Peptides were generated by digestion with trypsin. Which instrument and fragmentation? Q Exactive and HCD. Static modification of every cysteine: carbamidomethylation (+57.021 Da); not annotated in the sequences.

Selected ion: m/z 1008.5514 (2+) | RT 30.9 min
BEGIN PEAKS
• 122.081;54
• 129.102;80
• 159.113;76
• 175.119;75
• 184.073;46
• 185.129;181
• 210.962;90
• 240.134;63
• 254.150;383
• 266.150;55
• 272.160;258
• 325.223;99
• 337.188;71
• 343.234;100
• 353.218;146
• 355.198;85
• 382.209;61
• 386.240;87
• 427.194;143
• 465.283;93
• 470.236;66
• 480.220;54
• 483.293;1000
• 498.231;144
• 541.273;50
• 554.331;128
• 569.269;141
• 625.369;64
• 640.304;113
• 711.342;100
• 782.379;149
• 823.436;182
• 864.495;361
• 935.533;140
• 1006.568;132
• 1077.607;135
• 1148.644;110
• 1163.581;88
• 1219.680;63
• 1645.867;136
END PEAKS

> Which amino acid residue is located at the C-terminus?
Lysine, i.e. K.

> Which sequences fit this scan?
LASVPSGGGAAAAAAPAAAAPPAAK
Conf.: very high

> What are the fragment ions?
y5 at 483.293 | b3-H2O at 254.150 | y10 at 864.495 | b3 at 272.160 | y21^2 at 823.436 | b2 at 185.129 | b4-H2O at 353.218 | internal PSGGGA at 427.194 | y11 at 935.533 | y21 at 1645.867 | y13 at 1077.607 | y12 at 1006.568 | y6 at 554.331 | y14 at 1148.644 | y4 at 386.240 | internal ASVP at 355.198 | y1-H2O at 129.102 | internal AAPP at 337.188 | y7 at 625.369 | internal AAP at 240.134 | y15 at 1219.680 | internal PAAAA at 382.209 | internal APP at 266.150

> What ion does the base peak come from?
m/z 483.293 is labelled y5, which refers to the last 5 residues (PPAAK), charge 1+.

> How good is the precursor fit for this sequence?
The calculated m/z equals 1008.5473; accordingly, the error equals +4.1 ppm.

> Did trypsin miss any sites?
Missed sites: 0.

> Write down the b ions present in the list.
b2 and b3.